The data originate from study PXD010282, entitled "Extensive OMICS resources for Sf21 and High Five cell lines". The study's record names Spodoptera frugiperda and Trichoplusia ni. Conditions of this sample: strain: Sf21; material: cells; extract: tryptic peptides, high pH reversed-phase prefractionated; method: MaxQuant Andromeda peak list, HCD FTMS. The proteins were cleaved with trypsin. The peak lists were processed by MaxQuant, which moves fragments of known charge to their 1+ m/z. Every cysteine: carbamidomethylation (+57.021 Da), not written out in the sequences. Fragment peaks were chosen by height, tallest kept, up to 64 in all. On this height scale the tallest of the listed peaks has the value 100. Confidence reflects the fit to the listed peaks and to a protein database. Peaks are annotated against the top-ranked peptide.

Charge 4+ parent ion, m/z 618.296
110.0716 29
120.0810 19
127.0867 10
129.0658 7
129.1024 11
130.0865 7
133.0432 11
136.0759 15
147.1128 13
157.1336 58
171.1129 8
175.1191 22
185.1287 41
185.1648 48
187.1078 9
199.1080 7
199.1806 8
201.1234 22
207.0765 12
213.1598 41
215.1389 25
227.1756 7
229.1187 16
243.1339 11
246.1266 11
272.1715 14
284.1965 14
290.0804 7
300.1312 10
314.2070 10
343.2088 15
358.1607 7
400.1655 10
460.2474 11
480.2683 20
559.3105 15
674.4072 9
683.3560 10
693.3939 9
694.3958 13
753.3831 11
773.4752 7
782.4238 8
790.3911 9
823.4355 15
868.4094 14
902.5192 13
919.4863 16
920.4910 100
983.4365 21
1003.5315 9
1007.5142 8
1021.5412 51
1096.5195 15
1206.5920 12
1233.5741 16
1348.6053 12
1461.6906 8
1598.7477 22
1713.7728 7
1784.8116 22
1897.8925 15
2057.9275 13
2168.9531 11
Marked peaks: 175.1191 is y1 +R, 272.1715 is y2 +P, 343.2088 is y3 +A, 480.2683 is y4 +H, 753.3831 is y6 +CI, 868.4094 is y7 +D, 983.4365 is y8 +D, 1096.5195 is y9 +L, 1233.5741 is y10 +H, 1348.6053 is y11 +D, 1461.6906 is y12 +L, 1598.7477 is y13 +H, 1713.7728 is y14 +D, 1784.8116 is y15 +A, 1897.8925 is y16 +L, 2057.9275 is y17 +C, 185.1287 is b2 +AL, 284.1965 is b3 +V, 2168.9531 is y18-18, 157.1336 is a2, 110.0716 is imm H, 133.0432 is imm C(cam)
Likeliest peptide: ALVECLADHLDHLDDCIHAPR
Confidence: 99%
Mods: only the fixed ones; Formula: C104H164N32O34S2; Bonds covered: 18 of 20; Stretches of unproven order: A1-L2, C16-I17